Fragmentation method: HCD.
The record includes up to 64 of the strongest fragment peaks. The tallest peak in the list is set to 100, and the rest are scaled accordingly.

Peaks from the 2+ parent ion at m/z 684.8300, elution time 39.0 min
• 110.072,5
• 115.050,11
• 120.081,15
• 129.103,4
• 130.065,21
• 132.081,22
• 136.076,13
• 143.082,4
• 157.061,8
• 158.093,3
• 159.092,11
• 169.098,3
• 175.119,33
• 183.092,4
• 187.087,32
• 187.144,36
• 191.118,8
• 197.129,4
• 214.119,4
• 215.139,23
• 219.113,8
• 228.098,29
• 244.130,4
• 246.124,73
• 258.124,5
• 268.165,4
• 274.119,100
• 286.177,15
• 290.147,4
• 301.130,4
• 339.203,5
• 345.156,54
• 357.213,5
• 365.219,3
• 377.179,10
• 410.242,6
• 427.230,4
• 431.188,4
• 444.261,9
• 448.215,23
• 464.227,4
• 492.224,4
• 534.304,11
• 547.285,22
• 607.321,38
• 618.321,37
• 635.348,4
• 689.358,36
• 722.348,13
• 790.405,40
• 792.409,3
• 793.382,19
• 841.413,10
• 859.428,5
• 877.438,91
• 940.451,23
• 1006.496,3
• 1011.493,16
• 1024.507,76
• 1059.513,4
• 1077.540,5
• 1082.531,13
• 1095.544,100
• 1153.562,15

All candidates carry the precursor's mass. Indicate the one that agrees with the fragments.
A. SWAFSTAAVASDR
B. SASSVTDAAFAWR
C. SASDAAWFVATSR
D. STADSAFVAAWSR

SWAFSTAAVASDR, option A. Matched b and y ions per candidate: 14 for A, 1 for B, 1 for C and 1 for D.

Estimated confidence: very high, 99%
Assigned peaks:
  175.119 y(1)
  290.147 y(2)
  377.179 y(3)
  448.215 y(4)
  547.285 y(5)
  618.321 y(6)
  689.358 y(7)
  790.405 y(8)
  877.438 y(9)
  1024.507 y(10)
  1095.544 y(11)
  274.119 b(2)
  345.156 b(3)
  492.224 b(4)
  158.093 y(1)-NH3
  431.188 y(4)-NH3
  859.428 y(9)-H2O
  1006.496 y(10)-H2O
  1077.540 y(11)-H2O
  246.124 a(2)
  464.227 a(4)
  143.082 internal AA
  191.118 internal AF-CO
  219.113 internal AF
  244.130 internal TAA
  258.124 internal WA
  120.081 immonium F
  159.092 immonium W